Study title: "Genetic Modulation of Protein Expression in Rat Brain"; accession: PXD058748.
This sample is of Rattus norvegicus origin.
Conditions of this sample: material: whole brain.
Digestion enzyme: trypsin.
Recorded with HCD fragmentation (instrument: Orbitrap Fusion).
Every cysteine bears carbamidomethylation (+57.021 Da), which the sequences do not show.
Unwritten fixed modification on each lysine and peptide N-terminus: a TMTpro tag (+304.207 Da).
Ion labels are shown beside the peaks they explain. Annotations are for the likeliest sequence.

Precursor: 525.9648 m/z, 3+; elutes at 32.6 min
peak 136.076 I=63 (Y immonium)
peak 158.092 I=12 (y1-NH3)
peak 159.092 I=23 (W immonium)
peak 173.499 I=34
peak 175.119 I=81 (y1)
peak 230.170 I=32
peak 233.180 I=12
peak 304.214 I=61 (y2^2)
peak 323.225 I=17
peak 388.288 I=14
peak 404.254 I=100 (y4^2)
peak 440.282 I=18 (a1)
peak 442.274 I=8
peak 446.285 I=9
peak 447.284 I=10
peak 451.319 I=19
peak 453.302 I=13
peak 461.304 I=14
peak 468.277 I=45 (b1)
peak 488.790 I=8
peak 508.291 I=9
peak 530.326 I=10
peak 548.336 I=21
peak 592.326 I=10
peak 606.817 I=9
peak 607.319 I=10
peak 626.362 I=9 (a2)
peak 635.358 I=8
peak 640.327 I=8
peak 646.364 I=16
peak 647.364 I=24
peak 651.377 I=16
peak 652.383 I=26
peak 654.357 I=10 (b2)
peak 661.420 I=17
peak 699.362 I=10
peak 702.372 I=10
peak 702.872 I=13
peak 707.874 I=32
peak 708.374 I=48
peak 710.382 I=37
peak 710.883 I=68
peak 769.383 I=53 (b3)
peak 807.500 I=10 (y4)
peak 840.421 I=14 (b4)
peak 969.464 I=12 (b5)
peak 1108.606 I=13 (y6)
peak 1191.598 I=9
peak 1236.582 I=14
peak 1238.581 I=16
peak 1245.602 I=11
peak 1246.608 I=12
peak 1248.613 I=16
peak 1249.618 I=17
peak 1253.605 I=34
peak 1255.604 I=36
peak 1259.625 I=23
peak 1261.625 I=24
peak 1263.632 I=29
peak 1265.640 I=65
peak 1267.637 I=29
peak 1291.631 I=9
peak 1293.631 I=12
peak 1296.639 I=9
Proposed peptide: YWDAEKR [secure]
Mass error: +1.5 ppm
Intensity explained: 35%
Backbone bonds with an ion: 6 of 6
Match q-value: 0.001
From protein: Aspartate aminotransferase, cytoplasmic (Got1, P13221)
Taxon: Rattus norvegicus
Precursor neutral mass: 1574.873 Da
Order not fixed by the main ion series: none